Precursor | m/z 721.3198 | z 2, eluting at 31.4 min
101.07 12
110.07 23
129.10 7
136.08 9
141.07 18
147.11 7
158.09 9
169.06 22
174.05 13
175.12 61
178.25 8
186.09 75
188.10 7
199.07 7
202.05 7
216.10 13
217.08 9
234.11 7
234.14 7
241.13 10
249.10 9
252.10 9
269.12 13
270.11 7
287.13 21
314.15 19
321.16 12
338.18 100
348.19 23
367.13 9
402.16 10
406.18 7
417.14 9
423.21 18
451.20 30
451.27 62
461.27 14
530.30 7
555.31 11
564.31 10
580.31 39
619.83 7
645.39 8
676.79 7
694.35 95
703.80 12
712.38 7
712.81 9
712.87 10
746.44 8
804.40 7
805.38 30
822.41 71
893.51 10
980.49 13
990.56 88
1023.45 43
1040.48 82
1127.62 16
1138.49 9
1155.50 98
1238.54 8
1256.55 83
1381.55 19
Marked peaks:
- 338.18: y_2
- 1155.50: y_8
- 694.35: y_5
- 1256.55: y_9
- 1040.48: y_7
- 186.09: b_2
- 822.41: y_6
- 451.27: y_3
- 175.12: y_1
- 1023.45: y_7-NH3
- 580.31: y_4
- 805.38: y_6-NH3
- 169.06: b_2-NH3
- 287.13: b_3
- 269.12: b_3-H2O
- 216.10: internal NT
- 101.07: immonium Q
- 321.16: y_2-NH3
- 402.16: b_4
- 712.81: precursor-NH3++
- 1138.49: y_8-NH3
- 217.08: internal TD
- 136.08: immonium Y
- 158.09: a_2
- 1238.54: y_9-H2O
- 199.07: internal TD-H2O
- 676.79: y_10-H2O++
- 270.11: b_3-NH3
- 188.10: internal NT-CO
- 804.40: y_6-H2O
Possible peptides:
1. ANTDW[+31.9898]QNEIYR (confidence 90%)
Molecular formula: C61H88N18O23; Error: -1.3 ppm; Intensity explained: 68%; Measured neutral mass: 1440.625 Da

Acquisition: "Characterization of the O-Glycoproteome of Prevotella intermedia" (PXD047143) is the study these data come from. The sample material stems from Prevotella intermedia ATCC 25611 = DSM 20706. Recorded for this sample: strain: ATCC 25611. Digest: trypsin. Analysis was carried out on Orbitrap Fusion Lumos.